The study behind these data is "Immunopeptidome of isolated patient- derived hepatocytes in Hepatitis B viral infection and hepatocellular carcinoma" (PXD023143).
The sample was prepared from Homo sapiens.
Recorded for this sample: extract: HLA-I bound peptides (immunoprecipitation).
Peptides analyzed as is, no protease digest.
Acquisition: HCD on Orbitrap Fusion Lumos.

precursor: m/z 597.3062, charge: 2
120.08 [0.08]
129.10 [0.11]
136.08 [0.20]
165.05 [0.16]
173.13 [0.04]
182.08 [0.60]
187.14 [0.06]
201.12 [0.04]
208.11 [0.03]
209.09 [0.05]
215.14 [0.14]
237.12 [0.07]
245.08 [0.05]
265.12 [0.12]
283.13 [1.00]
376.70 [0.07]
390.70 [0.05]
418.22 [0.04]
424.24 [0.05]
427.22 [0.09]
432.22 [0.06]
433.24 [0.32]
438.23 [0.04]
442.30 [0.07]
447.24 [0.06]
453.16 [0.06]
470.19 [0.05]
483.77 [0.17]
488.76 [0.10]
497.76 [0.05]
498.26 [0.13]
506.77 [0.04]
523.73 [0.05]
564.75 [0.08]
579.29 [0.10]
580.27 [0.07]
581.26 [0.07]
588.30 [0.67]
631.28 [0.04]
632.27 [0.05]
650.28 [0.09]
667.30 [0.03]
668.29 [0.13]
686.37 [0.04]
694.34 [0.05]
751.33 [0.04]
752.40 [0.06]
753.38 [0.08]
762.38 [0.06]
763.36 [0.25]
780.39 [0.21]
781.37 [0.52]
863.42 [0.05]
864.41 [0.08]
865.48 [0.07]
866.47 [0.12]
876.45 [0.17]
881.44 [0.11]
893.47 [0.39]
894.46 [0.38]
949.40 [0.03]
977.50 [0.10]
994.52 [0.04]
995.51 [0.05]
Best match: QPDEKSIITY (90%)
Molecular formula: C53H84N12O19; Calculated monoisotopic mass: 1192.5976 Da; Cleavages seen: 3 of 9; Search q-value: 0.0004; Precursor neutral mass: 1192.598 Da; Order not shown by the fragments: Q1-E4, K5-I8
Peak annotations:
120.08 [0.08] "?"
129.10 [0.11] "?"
136.08 [0.20] "Imm-Y"
165.05 [0.16] "?"
173.13 [0.04] "internal SI-CO"
182.08 [0.60] "y_1"
187.14 [0.06] "internal IT-CO"
201.12 [0.04] "internal SI"
208.11 [0.03] "b_2-H2O"
209.09 [0.05] "b_2-NH3"
215.14 [0.14] "internal IT"
237.12 [0.07] "?"
245.08 [0.05] "internal DE"
265.12 [0.12] "y_2-H2O"
283.13 [1.00] "y_2"
376.70 [0.07] "?"
390.70 [0.05] "b_7-H2O(2+)"
418.22 [0.04] "?"
424.24 [0.05] "?"
427.22 [0.09] "?"
432.22 [0.06] "?"
433.24 [0.32] "?"
438.23 [0.04] "?"
442.30 [0.07] "internal KSII"
447.24 [0.06] "b_8-H2O(2+)"
453.16 [0.06] "b_4-NH3"
470.19 [0.05] "b_4"
483.77 [0.17] "?"
488.76 [0.10] "?"
497.76 [0.05] "b_9-H2O(2+)"
498.26 [0.13] "b_9-NH3(2+)"
506.77 [0.04] "b_9(2+)"
523.73 [0.05] "?"
564.75 [0.08] "?"
579.29 [0.10] "?"
580.27 [0.07] "b_5-H2O"
581.26 [0.07] "b_5-NH3"
588.30 [0.67] "prec-H2O(2+)"
631.28 [0.04] "?"
632.27 [0.05] "?"
650.28 [0.09] "?"
667.30 [0.03] "b_6-H2O"
668.29 [0.13] "b_6-NH3"
686.37 [0.04] "?"
694.34 [0.05] "?"
751.33 [0.04] "?"
752.40 [0.06] "?"
753.38 [0.08] "?"
762.38 [0.06] "?"
763.36 [0.25] "?"
780.39 [0.21] "b_7-H2O"
781.37 [0.52] "b_7-NH3"
863.42 [0.05] "?"
864.41 [0.08] "?"
865.48 [0.07] "?"
866.47 [0.12] "?"
876.45 [0.17] "?"
881.44 [0.11] "?"
893.47 [0.39] "b_8-H2O"
894.46 [0.38] "b_8-NH3"
949.40 [0.03] "?"
977.50 [0.10] "?"
994.52 [0.04] "b_9-H2O"
995.51 [0.05] "b_9-NH3"